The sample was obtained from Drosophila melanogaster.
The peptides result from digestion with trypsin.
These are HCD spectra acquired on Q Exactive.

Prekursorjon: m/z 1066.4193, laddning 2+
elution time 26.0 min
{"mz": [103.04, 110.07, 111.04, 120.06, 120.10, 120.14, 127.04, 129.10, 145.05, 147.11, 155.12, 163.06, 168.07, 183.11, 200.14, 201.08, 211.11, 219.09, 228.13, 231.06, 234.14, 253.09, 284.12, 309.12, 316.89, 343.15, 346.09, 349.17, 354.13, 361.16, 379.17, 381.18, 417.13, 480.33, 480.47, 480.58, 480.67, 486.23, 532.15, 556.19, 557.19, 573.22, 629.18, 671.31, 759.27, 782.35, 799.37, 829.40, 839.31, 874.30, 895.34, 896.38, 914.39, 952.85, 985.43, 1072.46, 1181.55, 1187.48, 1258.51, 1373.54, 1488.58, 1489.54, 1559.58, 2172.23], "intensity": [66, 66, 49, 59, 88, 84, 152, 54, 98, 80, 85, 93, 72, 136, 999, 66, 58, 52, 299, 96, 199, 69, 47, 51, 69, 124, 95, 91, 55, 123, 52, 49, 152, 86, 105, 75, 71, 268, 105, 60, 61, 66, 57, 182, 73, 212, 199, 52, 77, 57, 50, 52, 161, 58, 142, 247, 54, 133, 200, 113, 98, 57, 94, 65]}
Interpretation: NIDDDADDADSADQGQHN(deam)SK
Confidence: 0.99
PTMs: deamidation on N18
Elemental formula: C81H122N26O42
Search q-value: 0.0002
Protein match: Chromosomal protein D1 (D1, P22058)
Species: Drosophila melanogaster
Residues the ladder does not order: N1-I2, G15-Q16
Ion assignments: 110.07 = imm H, 129.10 = y1-H2O, 147.11 = y1, 200.14 = a2, 211.11 = b2-NH3, 228.13 = b2, 231.06 = internal DD, 234.14 = y2, 253.09 = internal HN(deam), 343.15 = b3, 346.09 = internal DDD, 349.17 = y3, 417.13 = internal DDDA, 486.23 = y4, 556.19 = b5-NH3, 573.22 = b5, 671.31 = y6, 759.27 = b7, 782.35 = y7-NH3, 799.37 = y7, 874.30 = b8, 895.34 = y17^2, 896.38 = y8-H2O, 914.39 = y8, 952.85 = y18^2, 985.43 = y9, 1072.46 = y10, 1187.48 = y11, 1258.51 = y12, 1373.54 = y13, 1488.58 = y14